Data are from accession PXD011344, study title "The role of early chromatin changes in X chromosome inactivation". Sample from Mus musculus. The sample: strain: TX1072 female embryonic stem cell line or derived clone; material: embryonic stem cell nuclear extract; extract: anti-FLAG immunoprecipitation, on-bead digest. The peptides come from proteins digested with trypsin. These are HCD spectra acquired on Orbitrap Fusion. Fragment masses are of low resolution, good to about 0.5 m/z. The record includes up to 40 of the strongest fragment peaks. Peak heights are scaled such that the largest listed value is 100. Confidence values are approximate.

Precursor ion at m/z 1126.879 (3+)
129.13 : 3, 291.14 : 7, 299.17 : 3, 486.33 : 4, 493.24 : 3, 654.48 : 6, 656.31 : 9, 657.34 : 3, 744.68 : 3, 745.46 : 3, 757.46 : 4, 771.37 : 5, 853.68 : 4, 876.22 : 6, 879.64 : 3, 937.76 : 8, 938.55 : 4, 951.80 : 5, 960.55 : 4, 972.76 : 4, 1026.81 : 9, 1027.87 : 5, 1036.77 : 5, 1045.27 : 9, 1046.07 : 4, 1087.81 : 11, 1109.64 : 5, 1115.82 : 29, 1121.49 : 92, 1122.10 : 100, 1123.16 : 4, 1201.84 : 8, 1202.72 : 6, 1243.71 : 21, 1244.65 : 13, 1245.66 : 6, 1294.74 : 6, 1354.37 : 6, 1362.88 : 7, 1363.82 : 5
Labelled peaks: 129.13 is y1-H2O | 291.14 is y3 | 299.17 is b3 | 493.24 is y5 | 656.31 is y6 | 657.34 is y6+i | 771.37 is y7 | 853.68 is y14(2+) | 937.76 is y16(2+) | 951.80 is y25(3+) | 960.55 is b9-NH3 | 1045.27 is b19(2+) or y18(2+) | 1201.84 is y21(2+)
Best candidate: QGLLDKHGKPTDNTPATWKQDYIDYSDSGK (90%)
Formula: C148H224N40O51 | Calculated mass: 3377.6164 Da | Matched intensity: 16% | Cleavages seen: 9 of 29 | Protein match: H/ACA ribonucleoprotein complex subunit DKC1 (Dkc1, Q9ESX5) | Protein positions: 395-424 | Taxon: Mus musculus | Precursor neutral mass: 3377.615 Da | Residues whose order the peaks leave open: Q1-L3, L4-D5, K6-K9, P10-T14, P15-A16, T17-I23, S26-D27, S28-K30